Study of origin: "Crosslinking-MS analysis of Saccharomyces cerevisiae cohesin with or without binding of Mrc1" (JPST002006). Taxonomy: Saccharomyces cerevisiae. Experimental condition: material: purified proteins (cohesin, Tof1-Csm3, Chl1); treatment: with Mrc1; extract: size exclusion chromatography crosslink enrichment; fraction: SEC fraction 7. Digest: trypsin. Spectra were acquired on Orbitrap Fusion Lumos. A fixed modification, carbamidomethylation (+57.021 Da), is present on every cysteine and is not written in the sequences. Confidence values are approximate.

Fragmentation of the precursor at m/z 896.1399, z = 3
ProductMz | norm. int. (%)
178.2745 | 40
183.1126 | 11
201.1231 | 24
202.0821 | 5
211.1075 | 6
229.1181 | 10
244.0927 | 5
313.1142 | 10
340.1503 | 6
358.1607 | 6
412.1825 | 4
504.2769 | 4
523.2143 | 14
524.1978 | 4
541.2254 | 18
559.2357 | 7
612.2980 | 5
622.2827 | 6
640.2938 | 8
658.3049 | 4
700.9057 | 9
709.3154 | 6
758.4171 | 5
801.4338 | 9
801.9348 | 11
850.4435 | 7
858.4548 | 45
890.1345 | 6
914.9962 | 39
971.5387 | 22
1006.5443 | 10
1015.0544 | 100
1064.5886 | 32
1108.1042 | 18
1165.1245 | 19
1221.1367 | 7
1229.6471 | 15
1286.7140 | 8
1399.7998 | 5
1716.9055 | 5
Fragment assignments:
y4	504.28
y11	1286.71
y12	1399.80
y14^2+	801.43
y15^2+	858.45
y16^2+	915.00
y17^2+	971.54
y18^2+	1015.05
y19^2+	1064.59
y20^2+	1108.10
y21^2+	1165.12
y22^2+	1229.65
b2	229.12
b3	358.16
b5	559.24
b6	658.30
y18-NH3^2+	1006.54
y22-NH3^2+	1221.14
b2-H2O	211.11
b3-H2O	340.15
b5-H2O	541.23
b6-H2O	640.29
a2	201.12
p-H2O^3+	890.13
int. NS	202.08
int. EN	244.09
y14^2+ isotope	801.93
Match: EVENSVSLLNSDIANLRTQVTQQK
Match probability: 99%
PTMs: none; Calculated mass: 2685.3933 Da; Share of listed intensity explained: 78%; Backbone bonds with an ion: 12 of 23; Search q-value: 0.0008; Species: Saccharomyces cerevisiae; Neutral mass: 2685.398 Da